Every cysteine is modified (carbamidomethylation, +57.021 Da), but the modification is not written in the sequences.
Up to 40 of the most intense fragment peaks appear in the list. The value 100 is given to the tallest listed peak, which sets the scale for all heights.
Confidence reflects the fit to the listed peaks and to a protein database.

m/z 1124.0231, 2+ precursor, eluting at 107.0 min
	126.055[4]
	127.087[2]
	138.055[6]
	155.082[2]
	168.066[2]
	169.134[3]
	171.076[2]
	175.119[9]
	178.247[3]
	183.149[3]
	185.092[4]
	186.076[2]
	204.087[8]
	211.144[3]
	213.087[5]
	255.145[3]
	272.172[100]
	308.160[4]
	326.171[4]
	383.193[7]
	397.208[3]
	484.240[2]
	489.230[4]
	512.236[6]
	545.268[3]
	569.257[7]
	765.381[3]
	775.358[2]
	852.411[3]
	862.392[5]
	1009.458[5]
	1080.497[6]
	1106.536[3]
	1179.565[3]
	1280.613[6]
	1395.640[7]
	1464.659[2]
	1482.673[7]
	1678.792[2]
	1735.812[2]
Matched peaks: 272.172 = y2; 175.119 = y1; 569.257 = b6; 1482.673 = y14; 383.193 = b4; 1395.640 = y13; 1080.497 = y10; 512.236 = b5; 1280.613 = y12; 1009.458 = y9; 213.087 = b2; 862.392 = y8; 326.171 = b3; 308.160 = b3-18; 185.092 = a2; 765.381 = b8; 255.145 = y2-17; 1179.565 = y11; 545.268 = y5; 852.411 = b9; 183.149 = PL-28 internal; 397.208 = PLGE internal; 211.144 = PL internal; 155.082 = GP internal; 1464.659 = y14-18; 1678.792 = y16; 775.358 = y7; 1735.812 = y17; 127.087 = GP-28 internal; 484.240 = a5
Sequences that fit: {"N[+0.9840]PLGEGPVSN[+0.9840]TVAFSTESADPR": 0.98}
Monoisotopic mass: 2246.0339 Da | Error: -1.0 ppm | Share of listed intensity explained: 86% | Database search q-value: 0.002 | Taxon: Homo sapiens | Residues the ladder does not order: N1-P2, P7-V8, T16-E17, S18-D20

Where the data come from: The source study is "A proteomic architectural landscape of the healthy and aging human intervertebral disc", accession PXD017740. The sample was taken from Homo sapiens. Spatial proteomics of human lumbar intervertebral discs from a young and an aged cadaver, sampling 11 locations (outer and inner annulus fibrosus, nucleus pulposus and transition zone) across three disc levels to build a reference proteome and describe age-related changes. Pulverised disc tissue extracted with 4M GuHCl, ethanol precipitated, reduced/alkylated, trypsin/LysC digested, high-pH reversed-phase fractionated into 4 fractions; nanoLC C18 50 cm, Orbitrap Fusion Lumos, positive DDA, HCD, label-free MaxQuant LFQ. The sample: material: intervertebral disc; extract: 4M guanidine hydrochloride extract, tryptic peptides; fraction: high pH reversed-phase fraction 2. Digestion: trypsin. Precursors were fragmented using HCD; instrument: Orbitrap Fusion Lumos.